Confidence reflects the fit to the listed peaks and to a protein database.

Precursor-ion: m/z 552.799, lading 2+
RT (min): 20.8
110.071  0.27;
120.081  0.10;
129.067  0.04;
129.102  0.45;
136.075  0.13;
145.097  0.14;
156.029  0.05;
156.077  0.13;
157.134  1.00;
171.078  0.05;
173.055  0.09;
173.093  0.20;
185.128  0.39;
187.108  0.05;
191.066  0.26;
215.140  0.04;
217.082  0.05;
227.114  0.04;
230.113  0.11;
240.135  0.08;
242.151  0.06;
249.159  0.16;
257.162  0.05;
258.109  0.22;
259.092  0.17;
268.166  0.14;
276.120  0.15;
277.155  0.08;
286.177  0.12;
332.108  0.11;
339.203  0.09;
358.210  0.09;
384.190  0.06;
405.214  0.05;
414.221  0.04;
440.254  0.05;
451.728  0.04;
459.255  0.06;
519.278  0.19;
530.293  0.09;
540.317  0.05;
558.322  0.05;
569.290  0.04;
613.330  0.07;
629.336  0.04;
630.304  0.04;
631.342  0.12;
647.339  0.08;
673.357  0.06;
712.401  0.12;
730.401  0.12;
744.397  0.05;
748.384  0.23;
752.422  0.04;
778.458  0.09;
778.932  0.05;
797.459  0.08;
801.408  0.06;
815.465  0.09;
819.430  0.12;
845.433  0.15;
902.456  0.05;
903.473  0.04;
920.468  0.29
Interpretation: AITATQKTVDG
Posterior probability: 0.99
Chemical formula: C46H81N13O18 | Theoretical neutral mass: 1103.5823 Da | Matched intensity: 54% | Bonds covered: 7 of 10 | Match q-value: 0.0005 | Taxon: Homo sapiens | Order not fixed by the main ion series: A1-I2, K7-T8, D10-G11
Peak assignments: 191.066: y2, 519.278: y5, 647.339: y6, 748.384: y7, 819.430: y8, 920.468: y9, 185.128: b2, 286.177: b3, 815.465: b8, 173.055: y2-H2O, 629.336: y6-H2O, 630.304: y6-NH3, 801.408: y8-H2O, 902.456: y9-H2O, 451.728: y9-H2O^2, 268.166: b3-H2O, 339.203: b4-H2O, 440.254: b5-H2O, 569.290: b6-NH3, 797.459: b8-H2O, 157.134: a2, 145.097: int. TA-CO, 173.093: int. TA, 215.140: int. IT, 230.113: int. TQ, 257.162: int. QK, 358.210: int. TQK, 459.255: int. TQKT

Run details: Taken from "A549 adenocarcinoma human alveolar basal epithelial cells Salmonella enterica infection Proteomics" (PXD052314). Species in the dataset: Escherichia coli and Homo sapiens. Recorded for this sample: strain: A549; material: cells. The peptides were analyzed without enzymatic digestion. Recorded with HCD fragmentation (instrument: Orbitrap Exploris 480).